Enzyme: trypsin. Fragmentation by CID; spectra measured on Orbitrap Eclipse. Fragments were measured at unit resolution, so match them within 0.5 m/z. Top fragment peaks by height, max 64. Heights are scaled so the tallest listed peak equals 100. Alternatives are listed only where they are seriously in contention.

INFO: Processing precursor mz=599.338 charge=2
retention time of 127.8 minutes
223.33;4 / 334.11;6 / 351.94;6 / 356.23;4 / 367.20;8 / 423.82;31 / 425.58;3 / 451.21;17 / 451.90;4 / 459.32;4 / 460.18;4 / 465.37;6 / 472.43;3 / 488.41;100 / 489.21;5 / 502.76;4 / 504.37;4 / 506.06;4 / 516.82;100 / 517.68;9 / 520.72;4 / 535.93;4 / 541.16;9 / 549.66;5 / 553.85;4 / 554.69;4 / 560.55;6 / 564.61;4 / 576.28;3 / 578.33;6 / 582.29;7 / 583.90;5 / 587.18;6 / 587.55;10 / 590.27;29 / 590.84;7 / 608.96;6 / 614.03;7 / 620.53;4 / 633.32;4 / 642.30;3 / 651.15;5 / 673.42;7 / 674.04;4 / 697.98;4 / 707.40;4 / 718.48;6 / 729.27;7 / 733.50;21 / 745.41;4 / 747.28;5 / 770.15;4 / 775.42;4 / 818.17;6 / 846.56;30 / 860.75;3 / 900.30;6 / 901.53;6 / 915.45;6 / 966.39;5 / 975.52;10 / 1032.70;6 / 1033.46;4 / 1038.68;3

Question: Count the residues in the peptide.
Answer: Residues: 8.

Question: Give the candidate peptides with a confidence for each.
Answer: [TMTpro]-SDLLLEGF
P(correct): 0.99
Lower-ranked matches: none in contention

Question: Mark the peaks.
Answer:
y4: 465.37
y5: 578.33
b4: 733.50
b5: 846.56
b6: 975.52
b7: 1032.70
y3-H2O: 334.11
y6-H2O: 673.42
parent-H2O++: 590.27

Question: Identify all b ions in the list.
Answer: b4, b5, b6 and b7.

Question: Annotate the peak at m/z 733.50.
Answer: m/z 733.50 is b4: the first 4 residues (SDLL), charge 1+.

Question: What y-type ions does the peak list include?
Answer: y4 and y5.

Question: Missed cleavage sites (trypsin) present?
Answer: None present.